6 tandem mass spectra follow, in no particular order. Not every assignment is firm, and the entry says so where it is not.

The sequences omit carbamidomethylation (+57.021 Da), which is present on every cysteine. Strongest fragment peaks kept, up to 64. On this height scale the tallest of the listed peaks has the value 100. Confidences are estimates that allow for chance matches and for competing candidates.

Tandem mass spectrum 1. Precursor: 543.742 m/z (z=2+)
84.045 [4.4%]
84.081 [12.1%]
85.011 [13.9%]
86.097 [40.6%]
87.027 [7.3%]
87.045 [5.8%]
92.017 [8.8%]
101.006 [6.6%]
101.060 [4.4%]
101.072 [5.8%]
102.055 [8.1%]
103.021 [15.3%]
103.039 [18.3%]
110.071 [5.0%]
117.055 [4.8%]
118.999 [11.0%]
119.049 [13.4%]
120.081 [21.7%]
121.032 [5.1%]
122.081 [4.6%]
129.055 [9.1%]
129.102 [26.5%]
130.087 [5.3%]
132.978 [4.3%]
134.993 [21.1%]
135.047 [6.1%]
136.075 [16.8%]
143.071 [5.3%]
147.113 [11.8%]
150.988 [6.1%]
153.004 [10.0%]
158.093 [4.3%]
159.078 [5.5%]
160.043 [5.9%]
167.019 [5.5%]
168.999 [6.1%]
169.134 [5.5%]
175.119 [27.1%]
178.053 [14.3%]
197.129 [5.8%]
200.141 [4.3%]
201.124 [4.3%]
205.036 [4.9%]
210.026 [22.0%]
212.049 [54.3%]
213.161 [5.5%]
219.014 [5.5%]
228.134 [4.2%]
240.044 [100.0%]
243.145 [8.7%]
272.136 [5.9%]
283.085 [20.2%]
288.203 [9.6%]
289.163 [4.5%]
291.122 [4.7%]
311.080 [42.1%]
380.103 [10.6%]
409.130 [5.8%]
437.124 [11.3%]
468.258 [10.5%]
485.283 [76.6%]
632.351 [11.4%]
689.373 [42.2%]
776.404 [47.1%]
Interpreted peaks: -
Possible peptides: not identified
Observed mass: 1085.469 Da

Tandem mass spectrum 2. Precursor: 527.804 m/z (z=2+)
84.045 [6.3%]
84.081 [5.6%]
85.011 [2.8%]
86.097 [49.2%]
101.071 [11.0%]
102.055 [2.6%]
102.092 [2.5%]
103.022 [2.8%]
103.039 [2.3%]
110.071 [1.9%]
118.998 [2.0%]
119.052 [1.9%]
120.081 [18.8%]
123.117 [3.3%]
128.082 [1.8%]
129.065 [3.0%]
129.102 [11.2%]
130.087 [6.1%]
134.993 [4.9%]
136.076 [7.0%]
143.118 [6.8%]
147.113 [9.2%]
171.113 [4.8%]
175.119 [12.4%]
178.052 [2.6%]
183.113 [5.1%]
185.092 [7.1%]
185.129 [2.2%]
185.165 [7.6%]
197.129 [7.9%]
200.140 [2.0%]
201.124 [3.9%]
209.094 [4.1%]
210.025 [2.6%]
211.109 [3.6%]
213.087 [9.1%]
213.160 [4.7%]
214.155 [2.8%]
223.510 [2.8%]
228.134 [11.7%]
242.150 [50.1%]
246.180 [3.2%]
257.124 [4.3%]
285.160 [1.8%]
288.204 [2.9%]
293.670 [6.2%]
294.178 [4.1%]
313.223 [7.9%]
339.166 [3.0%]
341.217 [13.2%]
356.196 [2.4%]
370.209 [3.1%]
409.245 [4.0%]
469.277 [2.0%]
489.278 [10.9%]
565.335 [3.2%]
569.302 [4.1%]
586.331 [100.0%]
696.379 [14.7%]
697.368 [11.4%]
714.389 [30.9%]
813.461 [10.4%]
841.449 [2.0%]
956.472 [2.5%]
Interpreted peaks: -
Possible peptides: none found
Observed mass: 1053.593 Da

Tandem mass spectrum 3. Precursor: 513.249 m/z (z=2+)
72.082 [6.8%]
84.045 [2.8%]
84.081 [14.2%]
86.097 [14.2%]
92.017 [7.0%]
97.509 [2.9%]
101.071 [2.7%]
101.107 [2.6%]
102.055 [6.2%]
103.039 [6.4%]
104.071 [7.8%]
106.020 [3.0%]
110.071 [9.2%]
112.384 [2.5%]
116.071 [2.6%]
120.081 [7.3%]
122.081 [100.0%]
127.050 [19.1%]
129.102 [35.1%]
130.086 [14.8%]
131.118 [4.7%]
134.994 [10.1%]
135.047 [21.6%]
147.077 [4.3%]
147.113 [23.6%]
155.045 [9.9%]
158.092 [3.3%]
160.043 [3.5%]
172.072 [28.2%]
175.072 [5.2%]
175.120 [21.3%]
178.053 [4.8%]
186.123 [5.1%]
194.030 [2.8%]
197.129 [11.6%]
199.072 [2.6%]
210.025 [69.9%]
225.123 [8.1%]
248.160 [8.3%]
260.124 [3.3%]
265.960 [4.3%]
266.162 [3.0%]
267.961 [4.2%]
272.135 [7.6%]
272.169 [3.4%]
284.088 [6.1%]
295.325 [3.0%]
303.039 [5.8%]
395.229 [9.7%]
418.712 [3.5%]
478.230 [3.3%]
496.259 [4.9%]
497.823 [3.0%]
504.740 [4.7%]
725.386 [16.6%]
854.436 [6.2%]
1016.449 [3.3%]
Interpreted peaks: 147.113: y1, 248.160: y2, 395.229: y3, 725.386: y6, 172.072: b2, 129.102: y1-H2O, 130.086: y1-NH3, 418.712: y7-H2O++, 155.045: b2-NH3, 284.088: b3-NH3, 504.740: prec-NH3++, 478.230: internal-SDKF, 84.045: E-H2O immonium, 84.081: K-NH3 immonium, 101.107: K immonium, 102.055: E immonium, 120.081: F immonium
Possible peptides:
#1 GNESDKFTK (prob. 90%)
Molecular formula: C43H68N12O17; Observed mass: 1024.483 Da

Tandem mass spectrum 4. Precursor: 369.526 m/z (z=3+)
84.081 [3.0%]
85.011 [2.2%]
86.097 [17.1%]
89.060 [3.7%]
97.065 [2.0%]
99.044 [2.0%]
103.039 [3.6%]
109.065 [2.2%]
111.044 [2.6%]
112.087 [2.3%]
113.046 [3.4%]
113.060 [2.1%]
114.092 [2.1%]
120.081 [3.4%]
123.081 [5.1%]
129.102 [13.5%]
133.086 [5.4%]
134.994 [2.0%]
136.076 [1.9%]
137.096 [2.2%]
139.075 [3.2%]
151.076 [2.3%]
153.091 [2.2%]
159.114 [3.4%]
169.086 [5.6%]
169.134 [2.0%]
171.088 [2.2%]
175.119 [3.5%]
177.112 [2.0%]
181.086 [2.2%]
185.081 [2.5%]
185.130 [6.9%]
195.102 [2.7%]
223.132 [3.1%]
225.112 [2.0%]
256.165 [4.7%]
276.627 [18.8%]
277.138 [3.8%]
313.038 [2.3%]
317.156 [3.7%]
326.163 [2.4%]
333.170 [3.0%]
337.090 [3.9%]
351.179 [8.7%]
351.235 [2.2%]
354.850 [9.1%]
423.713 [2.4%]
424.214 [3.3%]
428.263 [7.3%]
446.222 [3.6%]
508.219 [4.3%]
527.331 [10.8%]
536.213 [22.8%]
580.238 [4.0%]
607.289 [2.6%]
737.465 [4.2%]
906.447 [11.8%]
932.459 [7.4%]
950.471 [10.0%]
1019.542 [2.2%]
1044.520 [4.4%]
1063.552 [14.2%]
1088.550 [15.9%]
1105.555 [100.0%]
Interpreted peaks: -
Possible peptides: not identified
Observed mass: 1105.556 Da

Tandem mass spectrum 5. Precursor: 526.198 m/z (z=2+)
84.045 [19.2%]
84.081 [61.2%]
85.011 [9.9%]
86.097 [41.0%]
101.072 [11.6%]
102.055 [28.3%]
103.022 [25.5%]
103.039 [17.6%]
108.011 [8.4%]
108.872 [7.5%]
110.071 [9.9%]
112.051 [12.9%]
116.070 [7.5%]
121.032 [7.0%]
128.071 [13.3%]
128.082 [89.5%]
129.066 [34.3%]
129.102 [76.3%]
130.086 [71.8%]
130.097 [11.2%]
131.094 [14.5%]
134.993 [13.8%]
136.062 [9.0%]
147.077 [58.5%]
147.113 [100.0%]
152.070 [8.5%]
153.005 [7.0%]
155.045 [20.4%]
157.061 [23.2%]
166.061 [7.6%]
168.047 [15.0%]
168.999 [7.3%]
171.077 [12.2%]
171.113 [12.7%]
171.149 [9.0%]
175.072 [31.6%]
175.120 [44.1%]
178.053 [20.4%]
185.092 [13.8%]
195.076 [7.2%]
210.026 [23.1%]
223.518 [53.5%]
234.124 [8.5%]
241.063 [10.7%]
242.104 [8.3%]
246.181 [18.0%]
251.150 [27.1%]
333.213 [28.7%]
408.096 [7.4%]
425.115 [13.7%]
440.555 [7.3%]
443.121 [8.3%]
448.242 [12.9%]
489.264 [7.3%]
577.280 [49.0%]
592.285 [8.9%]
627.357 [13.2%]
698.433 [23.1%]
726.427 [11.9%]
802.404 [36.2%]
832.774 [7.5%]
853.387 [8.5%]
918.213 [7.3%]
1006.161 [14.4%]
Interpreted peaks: -
Possible peptides: unassigned
Observed mass: 1050.381 Da

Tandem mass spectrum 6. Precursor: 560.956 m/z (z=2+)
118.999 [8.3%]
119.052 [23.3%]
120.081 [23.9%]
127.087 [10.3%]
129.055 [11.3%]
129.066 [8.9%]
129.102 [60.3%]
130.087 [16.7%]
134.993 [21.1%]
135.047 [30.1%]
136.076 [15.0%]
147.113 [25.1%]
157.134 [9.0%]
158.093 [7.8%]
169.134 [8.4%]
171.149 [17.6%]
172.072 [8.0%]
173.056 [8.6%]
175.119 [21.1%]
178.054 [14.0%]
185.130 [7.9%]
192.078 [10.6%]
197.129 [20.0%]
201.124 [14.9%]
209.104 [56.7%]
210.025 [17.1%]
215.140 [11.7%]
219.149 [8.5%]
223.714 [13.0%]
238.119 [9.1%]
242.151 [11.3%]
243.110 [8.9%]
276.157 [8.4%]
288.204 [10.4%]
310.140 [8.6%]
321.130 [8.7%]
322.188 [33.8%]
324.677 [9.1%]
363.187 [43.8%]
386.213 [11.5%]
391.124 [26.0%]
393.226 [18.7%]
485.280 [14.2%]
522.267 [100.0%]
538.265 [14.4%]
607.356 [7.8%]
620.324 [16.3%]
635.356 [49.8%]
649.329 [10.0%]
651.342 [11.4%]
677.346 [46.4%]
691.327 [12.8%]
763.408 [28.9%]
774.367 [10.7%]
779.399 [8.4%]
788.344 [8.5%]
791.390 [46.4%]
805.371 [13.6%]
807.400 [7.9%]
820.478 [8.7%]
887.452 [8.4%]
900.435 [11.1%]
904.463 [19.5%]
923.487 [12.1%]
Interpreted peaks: -
Possible peptides: no peptide assigned
Observed mass: 1119.897 Da

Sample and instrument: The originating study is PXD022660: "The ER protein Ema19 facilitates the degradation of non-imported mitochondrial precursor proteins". The study's record names Chlamydomonas reinhardtii and Saccharomyces cerevisiae. Proteolysis: trypsin. Acquisition was done on Q Exactive HF. These are deconvoluted peaks, so an ion of higher charge, the precursor included, can appear at its 1+ m/z.